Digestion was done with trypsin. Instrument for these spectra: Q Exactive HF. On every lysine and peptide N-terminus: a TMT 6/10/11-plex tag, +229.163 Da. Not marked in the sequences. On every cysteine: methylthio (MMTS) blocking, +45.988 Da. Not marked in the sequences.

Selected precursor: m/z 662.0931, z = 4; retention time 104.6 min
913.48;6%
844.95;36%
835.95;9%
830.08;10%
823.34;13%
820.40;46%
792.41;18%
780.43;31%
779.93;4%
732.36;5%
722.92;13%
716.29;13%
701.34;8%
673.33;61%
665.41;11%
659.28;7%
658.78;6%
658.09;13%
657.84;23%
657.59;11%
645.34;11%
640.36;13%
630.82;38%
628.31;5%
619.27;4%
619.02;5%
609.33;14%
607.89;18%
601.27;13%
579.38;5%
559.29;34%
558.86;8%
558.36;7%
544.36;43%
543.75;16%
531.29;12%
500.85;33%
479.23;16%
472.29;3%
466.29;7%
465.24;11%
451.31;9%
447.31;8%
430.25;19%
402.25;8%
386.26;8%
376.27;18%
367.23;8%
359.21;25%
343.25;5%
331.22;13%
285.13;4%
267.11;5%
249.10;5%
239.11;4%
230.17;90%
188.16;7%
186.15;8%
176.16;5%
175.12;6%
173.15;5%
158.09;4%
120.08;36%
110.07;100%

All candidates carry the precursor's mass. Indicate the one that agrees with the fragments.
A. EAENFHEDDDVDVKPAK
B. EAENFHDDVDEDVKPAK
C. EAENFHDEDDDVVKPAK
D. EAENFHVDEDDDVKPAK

EAENFHEDDDVDVKPAK, listed as A. How many b and y ions match? 25 for A, 17 for B, 22 for C and 17 for D.

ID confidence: firm, 99%
Matched peaks: imm. H (110.07) | intact tag (230.17) | b4 (673.33) | b5 (820.40) | y3 (544.36) | imm. F (120.08) | y11(2+) (844.95) | b3 (559.29) | y5(2+) (500.85) | y10(2+) (780.43) | b1 (359.21) | precursor-NH3(4+) (657.84) | b2 (430.25) | y1 (376.27) | y7(2+) (607.89) | a5 (792.41) | b7(2+) (543.75) | b6(2+) (479.23) | y12(3+) (609.33) | b12(2+) (823.34) | precursor-NH3(4+)+i (658.09) | y9(2+) (722.92) | b8(2+) (601.27) | b10(2+) (716.29) | a1 (331.22) | a3 (531.29) | precursor-H2O(4+) (657.59) | y8(2+) (665.41) | a4 (645.34) | y4(2+) (451.31) | y11-H2O(2+) (835.95) | y2 (447.31) | y6(2+)+i (558.86) | b14(3+) (701.34) | a2 (402.25) | y6(2+) (558.36) | b9(2+)+i (659.28) | y12(2+) (913.48) | b9(2+) (658.78) | internal-HE-H2O (249.10) | internal-HE (267.11) | internal-HE-CO (239.11) | internal-FH (285.13)